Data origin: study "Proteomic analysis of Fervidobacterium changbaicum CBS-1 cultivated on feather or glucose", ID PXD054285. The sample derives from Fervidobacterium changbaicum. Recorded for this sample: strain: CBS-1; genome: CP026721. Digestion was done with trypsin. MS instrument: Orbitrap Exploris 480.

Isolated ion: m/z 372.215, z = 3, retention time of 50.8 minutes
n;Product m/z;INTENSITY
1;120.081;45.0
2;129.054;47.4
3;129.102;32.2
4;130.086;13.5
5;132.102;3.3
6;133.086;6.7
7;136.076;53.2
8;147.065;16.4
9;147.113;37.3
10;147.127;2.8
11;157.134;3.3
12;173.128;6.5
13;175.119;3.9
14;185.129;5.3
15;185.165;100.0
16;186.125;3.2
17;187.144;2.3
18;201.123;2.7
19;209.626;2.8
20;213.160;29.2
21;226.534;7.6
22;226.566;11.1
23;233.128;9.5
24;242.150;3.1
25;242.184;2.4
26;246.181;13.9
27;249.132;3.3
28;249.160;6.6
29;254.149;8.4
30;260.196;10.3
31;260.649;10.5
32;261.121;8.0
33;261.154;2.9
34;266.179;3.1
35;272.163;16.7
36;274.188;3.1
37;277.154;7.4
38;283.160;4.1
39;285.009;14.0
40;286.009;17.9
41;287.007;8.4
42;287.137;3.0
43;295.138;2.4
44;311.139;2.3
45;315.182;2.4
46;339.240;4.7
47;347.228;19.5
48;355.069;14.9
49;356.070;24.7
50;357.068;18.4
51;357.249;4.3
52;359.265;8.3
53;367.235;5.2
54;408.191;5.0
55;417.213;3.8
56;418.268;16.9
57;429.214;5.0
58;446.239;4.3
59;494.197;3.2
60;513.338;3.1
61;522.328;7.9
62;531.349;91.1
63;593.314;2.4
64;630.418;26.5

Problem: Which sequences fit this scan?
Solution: GKPYFYLVK - 99%

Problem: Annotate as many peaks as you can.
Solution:
147.113: y1
246.181: y2
359.265: y3
522.328: y4
186.125: b2
446.239: b4
593.314: b5
129.102: y1-H2O
130.086: y1-NH3
133.086: b3-H2O 2+
429.214: b4-NH3
408.191: internal PYF
120.081: imm. F
136.076: imm. Y

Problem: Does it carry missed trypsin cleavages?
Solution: None were missed.